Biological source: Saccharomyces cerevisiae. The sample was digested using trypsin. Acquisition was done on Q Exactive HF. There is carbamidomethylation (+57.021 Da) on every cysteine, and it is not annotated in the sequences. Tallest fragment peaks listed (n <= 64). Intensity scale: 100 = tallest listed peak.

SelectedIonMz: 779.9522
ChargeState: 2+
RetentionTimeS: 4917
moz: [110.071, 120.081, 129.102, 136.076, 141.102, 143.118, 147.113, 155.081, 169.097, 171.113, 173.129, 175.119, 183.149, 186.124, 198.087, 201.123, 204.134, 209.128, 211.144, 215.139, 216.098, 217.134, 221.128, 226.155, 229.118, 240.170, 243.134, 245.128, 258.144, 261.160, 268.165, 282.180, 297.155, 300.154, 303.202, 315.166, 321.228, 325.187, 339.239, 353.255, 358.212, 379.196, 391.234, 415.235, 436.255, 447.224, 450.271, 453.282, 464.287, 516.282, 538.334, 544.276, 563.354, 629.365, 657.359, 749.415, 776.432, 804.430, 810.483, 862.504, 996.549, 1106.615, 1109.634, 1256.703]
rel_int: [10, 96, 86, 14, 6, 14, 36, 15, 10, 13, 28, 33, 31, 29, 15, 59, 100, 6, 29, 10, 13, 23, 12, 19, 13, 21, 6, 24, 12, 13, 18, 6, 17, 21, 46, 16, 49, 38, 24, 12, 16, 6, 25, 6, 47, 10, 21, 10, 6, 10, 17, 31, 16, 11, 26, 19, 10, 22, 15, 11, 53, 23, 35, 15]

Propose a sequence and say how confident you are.
KPLNPFLGELFVGK
Confidence: 99%
Other candidates: none found

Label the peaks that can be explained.
- imm F, 120.081
- y1-H2O+, 129.102
- internal-LG-CO, 143.118
- y1+, 147.113
- internal-LG, 171.113
- internal-PL-CO, 183.149
- y2-H2O+, 186.124
- y2+, 204.134
- b2-NH3+, 209.128
- internal-PL, 211.144
- internal-EL-CO, 215.139
- internal-PF-CO, 217.134
- b2+, 226.155
- internal-EL, 243.134
- internal-PF, 245.128
- internal-FL, 261.160
- internal-LGE, 300.154
- y3+, 303.202
- b3-H2O+, 321.228
- internal-PLN, 325.187
- b3+, 339.239
- internal-PFL, 358.212
- internal-PFLG, 415.235
- b4-NH3+, 436.255
- internal-FLGE, 447.224
- y4+, 450.271
- b4+, 453.282
- internal-PFLGE, 544.276
- y5+, 563.354
- internal-PFLGEL, 657.359
- y7+, 749.415
- b7+, 810.483
- y8+, 862.504
- b9+, 996.549
- y10+, 1106.615
- b10+, 1109.634
- b11+, 1256.703

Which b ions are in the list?
b2, b3, b4, b7, b9, b10 and b11.